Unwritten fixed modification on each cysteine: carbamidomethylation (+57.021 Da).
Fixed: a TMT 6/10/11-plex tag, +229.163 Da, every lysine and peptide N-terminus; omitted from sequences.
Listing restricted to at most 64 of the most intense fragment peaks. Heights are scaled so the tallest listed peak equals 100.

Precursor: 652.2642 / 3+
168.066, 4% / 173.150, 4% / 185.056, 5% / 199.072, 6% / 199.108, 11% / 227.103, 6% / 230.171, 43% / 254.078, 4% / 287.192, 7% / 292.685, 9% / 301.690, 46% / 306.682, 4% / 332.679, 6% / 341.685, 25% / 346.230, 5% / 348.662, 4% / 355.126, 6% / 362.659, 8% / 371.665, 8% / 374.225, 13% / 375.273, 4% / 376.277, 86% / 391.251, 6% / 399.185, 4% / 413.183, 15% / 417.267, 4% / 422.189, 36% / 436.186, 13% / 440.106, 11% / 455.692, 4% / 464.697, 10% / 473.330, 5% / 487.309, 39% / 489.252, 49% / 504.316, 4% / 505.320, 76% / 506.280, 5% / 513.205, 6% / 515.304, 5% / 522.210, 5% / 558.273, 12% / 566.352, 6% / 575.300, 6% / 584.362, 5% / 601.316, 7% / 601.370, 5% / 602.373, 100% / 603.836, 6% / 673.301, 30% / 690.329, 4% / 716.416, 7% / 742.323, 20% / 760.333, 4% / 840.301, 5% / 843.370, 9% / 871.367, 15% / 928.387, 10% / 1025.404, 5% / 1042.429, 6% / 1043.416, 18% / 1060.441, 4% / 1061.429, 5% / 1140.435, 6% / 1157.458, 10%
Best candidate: GSDS(ph)DS(ph)EGDNPEK [99%]
Molecular formula: C66[13C]8H119N17[15N]2O38P2
Calculated mass: 1953.7648 Da
Explained intensity: 60%
Bonds covered: 7 of 12
From protein: Vacuolar protein sorting-associated protein 4A (Vps4a, Q8VEJ9)
Position in protein: 94-106
Observed mass: 1953.771 Da
Marked peaks:
168.066, 4% unknown / 173.150, 4% unknown / 185.056, 5% unknown / 199.072, 6% unknown / 199.108, 11% int(PE-CO) / 227.103, 6% int(PE) / 230.171, 43% tag ion / 254.078, 4% unknown / 287.192, 7% b1 / 292.685, 9% y3-H2O 2+ / 301.690, 46% y3 2+ / 306.682, 4% unknown / 332.679, 6% unknown / 341.685, 25% unknown / 346.230, 5% a2 / 348.662, 4% unknown / 355.126, 6% unknown / 362.659, 8% unknown / 371.665, 8% unknown / 374.225, 13% b2 / 375.273, 4% unknown / 376.277, 86% y1 / 391.251, 6% unknown / 399.185, 4% unknown / 413.183, 15% unknown / 417.267, 4% unknown / 422.189, 36% unknown / 436.186, 13% unknown / 440.106, 11% unknown / 455.692, 4% unknown / 464.697, 10% unknown / 473.330, 5% unknown / 487.309, 39% y2-H2O / 489.252, 49% b3 / 504.316, 4% unknown / 505.320, 76% y2 / 506.280, 5% unknown / 513.205, 6% unknown / 515.304, 5% unknown / 522.210, 5% unknown / 558.273, 12% b4-H3PO4 / 566.352, 6% unknown / 575.300, 6% unknown / 584.362, 5% y3-H2O / 601.316, 7% unknown / 601.370, 5% unknown / 602.373, 100% y3 / 603.836, 6% unknown / 673.301, 30% b5-H3PO4 / 690.329, 4% unknown / 716.416, 7% y4 / 742.323, 20% unknown / 760.333, 4% unknown / 840.301, 5% b6-H3PO4 / 843.370, 9% unknown / 871.367, 15% unknown / 928.387, 10% unknown / 1025.404, 5% unknown / 1042.429, 6% unknown / 1043.416, 18% unknown / 1060.441, 4% unknown / 1061.429, 5% unknown / 1140.435, 6% unknown / 1157.458, 10% unknown

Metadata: Organism: Mus musculus.